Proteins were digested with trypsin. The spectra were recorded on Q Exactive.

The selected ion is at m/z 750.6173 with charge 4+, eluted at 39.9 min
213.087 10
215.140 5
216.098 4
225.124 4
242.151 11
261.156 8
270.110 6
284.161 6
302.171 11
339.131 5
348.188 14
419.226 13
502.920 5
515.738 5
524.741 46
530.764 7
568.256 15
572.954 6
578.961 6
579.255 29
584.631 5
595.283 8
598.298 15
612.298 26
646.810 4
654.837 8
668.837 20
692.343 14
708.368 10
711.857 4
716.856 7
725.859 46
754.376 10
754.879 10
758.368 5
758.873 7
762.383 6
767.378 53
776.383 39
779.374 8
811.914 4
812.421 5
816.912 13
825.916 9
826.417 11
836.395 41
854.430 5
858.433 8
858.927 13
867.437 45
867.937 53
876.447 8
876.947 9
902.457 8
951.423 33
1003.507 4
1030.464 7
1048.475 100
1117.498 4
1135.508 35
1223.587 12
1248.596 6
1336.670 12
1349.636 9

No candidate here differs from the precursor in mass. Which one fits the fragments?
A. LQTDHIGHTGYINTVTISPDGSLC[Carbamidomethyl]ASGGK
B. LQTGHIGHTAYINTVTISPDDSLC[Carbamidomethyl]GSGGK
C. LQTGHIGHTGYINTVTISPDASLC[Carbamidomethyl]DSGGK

The answer is A, LQTDHIGHTGYINTVTISPDGSLC[Carbamidomethyl]ASGGK. Totals of matched b and y ions: 29 for A, 6 for B and 3 for C.

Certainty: 0.99
Fragment annotation: 213.087 = internal PD | 215.140 = internal TI | 216.098 = internal NT | 225.124 = b2-NH3 | 242.151 = b2 | 261.156 = y3 | 270.110 = internal PDG | 284.161 = internal TVT-H2O | 302.171 = internal TVT | 348.188 = y4 | 419.226 = y5 | 515.738 = y11-H2O 2+ | 524.741 = y11 2+ | 530.764 = b10 2+ | 568.256 = y12 2+ | 579.255 = y6 | 584.631 = b16 3+ | 595.283 = b5 | 612.298 = b11 2+ | 668.837 = b12 2+ | 692.343 = y7 | 708.368 = b6 | 716.856 = b13-H2O 2+ | 725.859 = b13 2+ | 767.378 = b14-H2O 2+ | 776.383 = b14 2+ | 779.374 = y8 | 816.912 = b15-H2O 2+ | 825.916 = b15 2+ | 826.417 = b15 2+ isotope | 836.395 = y9 | 867.437 = b16-H2O 2+ | 867.937 = b16-NH3 2+ | 876.447 = b16 2+ | 876.947 = b16 2+ isotope | 902.457 = b8 | 951.423 = y10 | 1003.507 = b9 | 1030.464 = y11-H2O | 1048.475 = y11 | 1117.498 = y12-H2O | 1135.508 = y12 | 1223.587 = b11 | 1248.596 = y13 | 1336.670 = b12 | 1349.636 = y14